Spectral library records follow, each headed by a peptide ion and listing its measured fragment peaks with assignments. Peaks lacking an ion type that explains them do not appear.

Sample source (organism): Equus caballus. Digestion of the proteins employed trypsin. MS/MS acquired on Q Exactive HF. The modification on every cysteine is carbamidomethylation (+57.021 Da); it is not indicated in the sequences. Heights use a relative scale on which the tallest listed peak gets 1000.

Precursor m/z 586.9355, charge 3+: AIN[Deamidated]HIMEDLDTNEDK
(130.087,239) "y1-NH3"
(147.113,646) "y1"
(157.134,1000) "a2"
(185.129,157) "b2"
(244.130,393) "y2-H2O"
(262.141,398) "y2"
(373.173,224) "y3-H2O"
(437.217,354) "b4"
(505.227,182) "y4"
(606.275,457) "y5"
(721.301,595) "y6"
(925.409,226) "b8"
ID confidence: strong, 95%